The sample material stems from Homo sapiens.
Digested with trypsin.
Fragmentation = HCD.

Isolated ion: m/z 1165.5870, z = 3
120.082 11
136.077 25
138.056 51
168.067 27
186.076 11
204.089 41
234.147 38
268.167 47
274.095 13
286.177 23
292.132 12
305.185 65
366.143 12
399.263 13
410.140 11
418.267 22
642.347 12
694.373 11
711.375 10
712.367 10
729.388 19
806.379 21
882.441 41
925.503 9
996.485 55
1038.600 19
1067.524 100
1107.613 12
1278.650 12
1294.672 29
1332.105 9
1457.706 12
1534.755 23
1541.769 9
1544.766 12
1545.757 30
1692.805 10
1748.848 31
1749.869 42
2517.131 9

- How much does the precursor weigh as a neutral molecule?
  3493.739 Da [(m/z − 1.00728) × 3].

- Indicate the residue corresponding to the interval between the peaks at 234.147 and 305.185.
  The gap equals 71.038 and corresponds to alanine (A), which has a residue mass of 71.037.

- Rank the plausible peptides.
  ATLINESPVLSYMDLVGFSYQVANGMEFLASK (0.99)

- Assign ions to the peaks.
  234.147 → y2 +SK
305.185 → y3 +A
418.267 → y4 +L
694.373 → y6 +EF
882.441 → y8 +GM
996.485 → y9 +N
1067.524 → y10 +A
1457.706 → y13 +YQV
1544.766 → y14 +S
1748.848 → y16 +GF
286.177 → b3 +ATL
399.263 → b4 +I
642.347 → b6 +NE
729.388 → b7 +S
925.503 → b9 +PV
1038.600 → b10 +L
1534.755 → b14
268.167 → b3-H2O
711.375 → b7-H2O
1107.613 → b11-H2O
292.132 → YQ internal
410.140 → YMD internal
120.082 → immonium F
136.077 → immonium Y

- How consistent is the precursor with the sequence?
  The theoretical value, m/z 1165.5789, yields a relative error of +6.9 ppm.

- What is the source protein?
  Platelet-derived growth factor receptor beta (PDGFRB, P09619), residues 789 to 820.